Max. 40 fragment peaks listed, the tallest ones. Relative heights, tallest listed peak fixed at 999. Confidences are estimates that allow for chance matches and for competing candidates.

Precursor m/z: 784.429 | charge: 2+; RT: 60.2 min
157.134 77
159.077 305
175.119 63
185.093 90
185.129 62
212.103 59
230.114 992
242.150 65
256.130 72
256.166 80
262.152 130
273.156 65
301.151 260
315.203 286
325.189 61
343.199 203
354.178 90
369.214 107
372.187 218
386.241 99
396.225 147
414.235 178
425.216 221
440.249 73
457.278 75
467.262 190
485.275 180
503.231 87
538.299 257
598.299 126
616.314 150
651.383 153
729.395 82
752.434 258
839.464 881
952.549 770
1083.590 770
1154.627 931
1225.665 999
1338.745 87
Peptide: TGAIAAMLSTILYSR [firm]
Modifications: none | Calculated mass: 1566.8440 Da | Intensity explained: 89% | Species: Homo sapiens | Residues the ladder does not order: T1-G2
What each peak is: 157.134 internal-AI-CO, 159.077 b2, 175.119 y1, 185.129 internal-AI, 212.103 b3-H2O, 230.114 b3, 242.150 internal-GAI, 256.166 internal-AIA, 262.152 y2, 315.203 a4, 325.189 b4-H2O, 343.199 b4, 386.241 a5, 396.225 b5-H2O, 414.235 b5, 425.216 y3, 457.278 a6, 467.262 b6-H2O, 485.275 b6, 538.299 y4, 598.299 b7-H2O, 616.314 b7, 651.383 y5, 729.395 b8, 752.434 y6, 839.464 y7, 952.549 y8, 1083.590 y9, 1154.627 y10, 1225.665 y11, 1338.745 y12

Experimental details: Taxon: Homo sapiens. Note that fragmentation was by HCD.